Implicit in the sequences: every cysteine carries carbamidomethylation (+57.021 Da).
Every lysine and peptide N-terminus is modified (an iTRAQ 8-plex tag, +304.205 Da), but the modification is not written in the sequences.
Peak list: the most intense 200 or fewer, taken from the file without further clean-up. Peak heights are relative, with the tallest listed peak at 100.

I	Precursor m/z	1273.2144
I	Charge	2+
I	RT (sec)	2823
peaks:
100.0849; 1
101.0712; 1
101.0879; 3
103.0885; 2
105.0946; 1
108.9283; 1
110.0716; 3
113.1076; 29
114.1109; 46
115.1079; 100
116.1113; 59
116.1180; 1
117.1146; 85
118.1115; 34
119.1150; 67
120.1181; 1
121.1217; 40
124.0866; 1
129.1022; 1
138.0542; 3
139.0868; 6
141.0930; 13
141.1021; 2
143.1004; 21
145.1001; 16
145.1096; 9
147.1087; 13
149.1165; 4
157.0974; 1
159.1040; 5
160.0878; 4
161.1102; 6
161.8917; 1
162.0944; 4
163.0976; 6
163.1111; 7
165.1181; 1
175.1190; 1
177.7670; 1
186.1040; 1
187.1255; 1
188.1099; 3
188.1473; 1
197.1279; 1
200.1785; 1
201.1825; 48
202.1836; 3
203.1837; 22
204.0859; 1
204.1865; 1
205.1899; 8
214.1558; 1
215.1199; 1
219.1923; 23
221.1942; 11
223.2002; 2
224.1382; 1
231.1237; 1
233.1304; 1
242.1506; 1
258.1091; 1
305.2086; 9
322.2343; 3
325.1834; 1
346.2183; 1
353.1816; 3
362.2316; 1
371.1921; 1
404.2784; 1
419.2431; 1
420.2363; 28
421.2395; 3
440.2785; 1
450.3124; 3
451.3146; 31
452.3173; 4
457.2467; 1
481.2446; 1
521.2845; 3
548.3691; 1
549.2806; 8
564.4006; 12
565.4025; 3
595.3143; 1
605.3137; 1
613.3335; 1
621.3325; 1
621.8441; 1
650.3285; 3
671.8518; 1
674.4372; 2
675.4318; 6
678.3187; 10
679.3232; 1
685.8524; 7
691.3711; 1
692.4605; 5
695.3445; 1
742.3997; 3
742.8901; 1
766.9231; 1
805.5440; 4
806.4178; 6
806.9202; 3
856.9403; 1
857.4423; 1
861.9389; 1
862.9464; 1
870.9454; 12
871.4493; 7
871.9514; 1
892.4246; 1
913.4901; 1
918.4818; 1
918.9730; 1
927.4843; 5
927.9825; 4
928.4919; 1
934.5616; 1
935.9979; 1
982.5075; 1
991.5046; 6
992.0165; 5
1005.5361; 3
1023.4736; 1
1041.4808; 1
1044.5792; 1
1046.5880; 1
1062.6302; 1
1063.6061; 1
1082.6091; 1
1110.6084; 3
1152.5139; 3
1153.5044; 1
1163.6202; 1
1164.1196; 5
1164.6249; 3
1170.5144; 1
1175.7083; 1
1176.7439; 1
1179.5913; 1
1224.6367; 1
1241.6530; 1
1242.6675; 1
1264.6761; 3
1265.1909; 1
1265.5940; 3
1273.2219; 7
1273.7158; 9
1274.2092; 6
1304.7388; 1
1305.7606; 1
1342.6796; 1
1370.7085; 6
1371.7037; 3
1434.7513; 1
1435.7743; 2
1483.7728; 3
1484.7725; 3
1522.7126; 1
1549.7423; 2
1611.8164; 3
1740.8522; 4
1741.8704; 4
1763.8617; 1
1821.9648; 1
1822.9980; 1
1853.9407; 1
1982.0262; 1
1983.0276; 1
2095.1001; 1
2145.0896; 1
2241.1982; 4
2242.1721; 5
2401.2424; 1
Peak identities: {"101.0712": "immonium Q", "113.1076": "reporter ion", "114.1109": "reporter ion", "115.1079": "reporter ion", "116.1113": "reporter ion", "116.1180": "reporter ion", "117.1146": "reporter ion", "118.1115": "reporter ion", "119.1150": "reporter ion", "120.1181": "reporter ion", "121.1217": "reporter ion", "305.2086": "intact tag", "353.1816": "ELQ-H2O internal", "371.1921": "ELQ internal", "420.2363": "b1", "421.2395": "b1 isotope", "451.3146": "y1", "452.3173": "y1 isotope", "521.2845": "a2", "549.2806": "b2", "564.4006": "y2", "565.4025": "y2 isotope", "650.3285": "a3", "675.4318": "y3-NH3", "678.3187": "b3", "679.3232": "b3 isotope", "685.8524": "b6++", "692.4605": "y3", "742.3997": "b7++", "805.5440": "y4", "806.4178": "b8++", "806.9202": "b8++ isotope", "861.9389": "b9-H2O++", "870.9454": "b9++", "871.4493": "b9++ isotope", "871.9514": "b9++ 2nd isotope", "918.4818": "b10-H2O++", "927.4843": "b10++", "927.9825": "b10++ isotope", "928.4919": "b10++ 2nd isotope", "934.5616": "y5", "982.5075": "b11-H2O++", "991.5046": "b11++", "1062.6302": "y6", "1063.6061": "y12++", "1110.6084": "b4", "1175.7083": "y7", "1224.6367": "b5-NH3", "1241.6530": "b5", "1264.6761": "prec-NH3++", "1304.7388": "y8", "1370.7085": "b6", "1371.7037": "b6 isotope", "1435.7743": "y9", "1483.7728": "b7", "1484.7725": "b7 isotope", "1611.8164": "b8", "1740.8522": "b9", "1741.8704": "b9 isotope", "1853.9407": "b10", "1982.0262": "b11", "1983.0276": "b11 isotope", "2095.1001": "b12"}
Proposed peptide: DEEKMELQEIQLK
Conf.: 50%
Lower-ranked matches: DEEKMEIQEIQLK, probability 50%
The sequence fits with Ile and with Leu.
Neutral mass: 2544.414 Da

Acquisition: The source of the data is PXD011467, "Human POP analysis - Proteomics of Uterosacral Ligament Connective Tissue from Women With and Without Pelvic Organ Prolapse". This sample is of Homo sapiens origin. Sample details: material: uterosacral ligament connective tissue. Enzyme: trypsin. Acquisition was done on Q Exactive.